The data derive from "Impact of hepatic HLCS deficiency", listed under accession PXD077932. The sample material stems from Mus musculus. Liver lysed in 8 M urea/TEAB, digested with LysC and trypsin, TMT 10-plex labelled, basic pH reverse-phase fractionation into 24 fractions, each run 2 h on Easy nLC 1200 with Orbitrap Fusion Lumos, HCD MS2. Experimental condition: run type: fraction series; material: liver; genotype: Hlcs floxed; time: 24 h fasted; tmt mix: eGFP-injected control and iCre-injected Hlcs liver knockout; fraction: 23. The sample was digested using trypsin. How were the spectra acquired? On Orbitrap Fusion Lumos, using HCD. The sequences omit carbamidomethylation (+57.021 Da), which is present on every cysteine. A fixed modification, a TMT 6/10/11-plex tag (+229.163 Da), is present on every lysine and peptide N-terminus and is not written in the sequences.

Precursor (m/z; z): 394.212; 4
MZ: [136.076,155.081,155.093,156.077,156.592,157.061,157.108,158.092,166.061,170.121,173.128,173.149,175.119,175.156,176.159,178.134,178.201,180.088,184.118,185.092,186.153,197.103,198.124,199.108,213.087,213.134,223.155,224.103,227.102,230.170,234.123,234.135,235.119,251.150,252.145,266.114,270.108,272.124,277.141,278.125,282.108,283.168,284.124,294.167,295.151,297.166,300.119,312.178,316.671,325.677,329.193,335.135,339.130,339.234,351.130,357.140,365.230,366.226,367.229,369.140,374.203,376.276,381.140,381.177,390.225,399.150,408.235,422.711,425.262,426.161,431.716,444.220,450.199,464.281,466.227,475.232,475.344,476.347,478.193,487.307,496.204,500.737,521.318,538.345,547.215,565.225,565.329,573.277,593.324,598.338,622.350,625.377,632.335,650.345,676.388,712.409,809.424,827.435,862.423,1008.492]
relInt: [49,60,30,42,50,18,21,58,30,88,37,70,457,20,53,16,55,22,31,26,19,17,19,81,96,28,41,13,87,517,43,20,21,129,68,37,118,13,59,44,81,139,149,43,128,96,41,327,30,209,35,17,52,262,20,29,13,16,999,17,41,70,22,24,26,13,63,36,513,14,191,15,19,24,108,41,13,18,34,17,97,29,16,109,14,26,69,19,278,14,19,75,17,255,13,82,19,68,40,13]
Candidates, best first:
  HPEGPDSSILHR | very strong
Modified residues: only the fixed ones
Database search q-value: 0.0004
Protein: Formylglycine-generating enzyme (Sumf1, Q8R0F3)
Neutral mass: 1572.819 Da
Residues the ladder does not order: none
Assignments:
155.081  int(GP)
156.592  y2++
157.108  y1-H2O+
158.092  y1-NH3+
175.119  y1+
184.118  b1++
185.092  int(PD-CO)
199.108  int(PE-CO)
213.087  int(PD)
213.134  y3++
223.155  int(LH-CO)
227.102  int(PE)
230.170  cleaved tag
251.150  int(LH)
266.114  int(PEG-H2O)
270.108  int(GPD)
282.108  int(PDS-H2O)
284.124  int(PEG)
294.167  y2-H2O+
295.151  y2-NH3+
297.166  b3++
300.119  int(PDS)
312.178  y2+
316.671  b4-H2O++
325.677  b4++
339.234  a1+
357.140  int(GPDS)
367.229  b1+
374.203  b5++
381.177  int(PEGP)
399.150  int(EGPD)
408.235  y3-NH3+
422.711  b6-H2O++
425.262  y3+
431.716  b6++
464.281  b2+
466.227  b7-H2O++
475.232  b7++
496.204  int(PEGPD)
521.318  y4-NH3+
538.345  y4+
565.329  a3+
593.324  b3+
622.350  a4+
625.377  y5+
632.335  b4-H2O+
650.345  b4+
712.409  y6+
809.424  y7-H2O+
827.435  y7+
862.423  b6+